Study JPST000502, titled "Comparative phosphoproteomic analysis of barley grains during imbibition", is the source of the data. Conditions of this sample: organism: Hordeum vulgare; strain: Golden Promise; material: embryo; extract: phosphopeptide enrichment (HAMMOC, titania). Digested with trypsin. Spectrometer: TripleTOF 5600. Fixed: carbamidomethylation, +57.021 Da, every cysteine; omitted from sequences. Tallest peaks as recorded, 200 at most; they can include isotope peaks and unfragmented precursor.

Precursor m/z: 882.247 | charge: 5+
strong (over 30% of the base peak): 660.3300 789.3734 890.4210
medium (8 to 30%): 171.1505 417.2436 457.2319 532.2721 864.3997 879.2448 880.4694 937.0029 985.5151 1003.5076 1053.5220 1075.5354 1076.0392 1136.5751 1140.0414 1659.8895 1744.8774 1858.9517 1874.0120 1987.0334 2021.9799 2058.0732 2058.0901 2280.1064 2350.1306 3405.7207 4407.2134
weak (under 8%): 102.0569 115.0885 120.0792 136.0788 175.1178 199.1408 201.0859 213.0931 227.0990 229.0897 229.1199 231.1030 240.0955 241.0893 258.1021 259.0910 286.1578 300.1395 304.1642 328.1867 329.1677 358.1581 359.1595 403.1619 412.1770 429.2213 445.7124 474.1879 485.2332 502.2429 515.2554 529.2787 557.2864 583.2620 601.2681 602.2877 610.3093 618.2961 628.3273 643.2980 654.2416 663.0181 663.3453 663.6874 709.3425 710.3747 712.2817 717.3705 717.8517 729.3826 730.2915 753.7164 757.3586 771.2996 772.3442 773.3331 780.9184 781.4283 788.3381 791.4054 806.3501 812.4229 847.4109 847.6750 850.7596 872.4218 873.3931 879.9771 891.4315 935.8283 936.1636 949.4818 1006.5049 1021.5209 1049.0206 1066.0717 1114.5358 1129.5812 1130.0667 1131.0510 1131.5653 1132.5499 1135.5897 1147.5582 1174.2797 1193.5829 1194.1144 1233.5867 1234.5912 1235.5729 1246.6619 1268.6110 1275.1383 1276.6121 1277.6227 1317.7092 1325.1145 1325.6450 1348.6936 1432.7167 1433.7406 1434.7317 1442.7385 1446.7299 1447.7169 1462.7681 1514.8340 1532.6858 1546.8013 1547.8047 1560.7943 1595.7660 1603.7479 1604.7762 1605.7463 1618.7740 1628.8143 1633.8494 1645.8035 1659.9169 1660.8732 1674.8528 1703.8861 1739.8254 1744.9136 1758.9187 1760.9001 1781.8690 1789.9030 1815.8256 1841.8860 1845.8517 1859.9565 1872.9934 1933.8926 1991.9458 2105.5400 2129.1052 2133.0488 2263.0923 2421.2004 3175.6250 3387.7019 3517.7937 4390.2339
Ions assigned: y1+ +R (175.1178); y2+ +E (304.1642); y3+ +L (417.2436); y4+ +D (532.2721); y5+ +Q (660.3300); y6+ +E (789.3734); y7+ +T (890.4210); y7++ (445.7124); y8+ +I (1003.5076); y9+ +E (1132.5499); y10+ +T (1233.5867); y13+ +PCI (1603.7479); y15+ +VR (1858.9517); y16+ +Y (2021.9799); y17++ +Q (1075.5354); y18++ +E (1140.0414); y19+ +A (2350.1306); y20+ +A (2421.2004); y22++ +NN (1325.1145); b2+ +VV (199.1408); b3+ +E (328.1867); b4+ +E (457.2319); b8+ (812.4229); b9+ +H (949.4818); b10+ +G (1006.5049); b12++ +GR (610.3093); b14+ +VD (1433.7406); b14++ (717.3705); b15+ +I (1546.8013); b16+ +L (1659.8895); b17+ +V (1758.9187); b17++ (879.9771); b18+ +N (1872.9934); b18++ (937.0029); b19+ +N (1987.0334); b19+++ (663.0181); b20+ +A (2058.0732); b21+ +A (2129.1052); b21+++ (710.3747); b22++ +E (1129.5812); b24++ +QY (1275.1383); b31+++ (1135.5897); b32+ +I (3517.7937); y4-NH3+ (515.2554); y5-NH3+ (643.2980); y6-NH3+ (772.3442); y7-H2O+ (872.4218); y7-NH3+ (873.3931); y9-H2O+ (1114.5358); y15-NH3+ (1841.8860); y17-NH3+ (2133.0488); y18-H2O++ (1131.0510); y31-NH3++ (1789.9030); b19-NH3++ (985.5151); b27-NH3++ (1442.7385); b31-NH3+ (3387.7019); a2+ (171.1505); prec+ (4407.2134); internal-AE (201.0859); internal-VE (229.1199); internal-EE (259.0910); internal-VEE (358.1581); internal-PCITE (601.2681); y7+ 13C (891.4315); y17++ 13C (1076.0392); y10+ 13C (1234.5912); b14+ 13C (1434.7317); b15+ 13C (1547.8047); y15+ 13C (1859.9565)
Sequence: VVEEVANAHGGRVDILVNNAAEQYVRPCITEITEQDLER
How sure: 99%
Modified residues: only the fixed ones
Theoretical neutral mass: 4406.1925 Da
Explained intensity: 60%
Backbone bonds with an ion: 29 of 38
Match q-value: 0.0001
Measured neutral mass: 4406.199 Da
Residues the ladder does not order: V5-A8, G11-R12, V13-D14, V25-R26, P27-I29